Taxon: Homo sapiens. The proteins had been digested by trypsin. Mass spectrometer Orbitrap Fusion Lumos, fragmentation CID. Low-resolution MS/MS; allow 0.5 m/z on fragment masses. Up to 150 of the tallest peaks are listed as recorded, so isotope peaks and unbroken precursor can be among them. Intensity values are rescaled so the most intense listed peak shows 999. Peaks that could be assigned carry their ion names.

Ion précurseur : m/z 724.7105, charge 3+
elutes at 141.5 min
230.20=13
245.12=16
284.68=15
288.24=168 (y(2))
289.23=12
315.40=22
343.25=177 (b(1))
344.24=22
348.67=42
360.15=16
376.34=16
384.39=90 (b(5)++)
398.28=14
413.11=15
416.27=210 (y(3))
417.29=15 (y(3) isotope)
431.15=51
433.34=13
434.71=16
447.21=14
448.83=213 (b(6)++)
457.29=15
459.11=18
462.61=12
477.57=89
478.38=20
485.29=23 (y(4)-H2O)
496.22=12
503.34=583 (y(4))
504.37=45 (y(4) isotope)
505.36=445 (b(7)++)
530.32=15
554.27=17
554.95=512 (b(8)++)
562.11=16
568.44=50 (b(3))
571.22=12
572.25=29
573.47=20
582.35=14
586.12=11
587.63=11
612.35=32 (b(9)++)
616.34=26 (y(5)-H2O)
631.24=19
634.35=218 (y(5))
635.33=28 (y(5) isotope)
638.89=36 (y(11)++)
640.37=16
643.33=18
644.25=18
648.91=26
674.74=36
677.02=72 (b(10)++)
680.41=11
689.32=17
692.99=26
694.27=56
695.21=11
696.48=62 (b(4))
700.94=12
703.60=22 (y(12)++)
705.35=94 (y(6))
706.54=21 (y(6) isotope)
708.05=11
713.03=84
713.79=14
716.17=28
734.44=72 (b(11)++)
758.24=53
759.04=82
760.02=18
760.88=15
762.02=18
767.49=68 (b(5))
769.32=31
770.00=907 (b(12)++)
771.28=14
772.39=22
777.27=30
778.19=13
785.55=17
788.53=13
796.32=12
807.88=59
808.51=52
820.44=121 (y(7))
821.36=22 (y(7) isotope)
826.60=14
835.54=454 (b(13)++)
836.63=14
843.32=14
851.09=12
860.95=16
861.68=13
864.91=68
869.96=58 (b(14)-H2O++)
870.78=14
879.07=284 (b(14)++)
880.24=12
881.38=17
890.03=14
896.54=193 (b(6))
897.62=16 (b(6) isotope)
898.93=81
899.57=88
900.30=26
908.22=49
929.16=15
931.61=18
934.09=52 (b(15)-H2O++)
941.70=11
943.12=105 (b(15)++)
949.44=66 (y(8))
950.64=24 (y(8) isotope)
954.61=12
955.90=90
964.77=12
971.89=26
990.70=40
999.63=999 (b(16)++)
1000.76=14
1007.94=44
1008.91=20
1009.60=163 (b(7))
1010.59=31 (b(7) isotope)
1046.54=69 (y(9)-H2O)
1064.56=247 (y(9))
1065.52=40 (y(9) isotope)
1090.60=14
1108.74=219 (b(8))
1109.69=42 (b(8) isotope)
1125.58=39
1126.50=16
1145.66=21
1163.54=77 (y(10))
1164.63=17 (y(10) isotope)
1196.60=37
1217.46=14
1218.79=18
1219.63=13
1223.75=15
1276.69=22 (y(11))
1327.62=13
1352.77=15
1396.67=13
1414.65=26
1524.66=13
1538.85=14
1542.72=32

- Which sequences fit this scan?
  (+229.16)-IPQQAELVDEDAMSQIR (firm)

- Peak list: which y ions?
  y2, y3, y4, y5, y6, y7, y8, y9, y10, y11 and y12.

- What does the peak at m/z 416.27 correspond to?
  m/z 416.27 is identified as y(3), representing the last 3 residues (QIR), charge 1+.

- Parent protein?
  Katanin p80 WD40 repeat-containing subunit B1 (KATNB1, Q9BVA0), residues 476 to 492.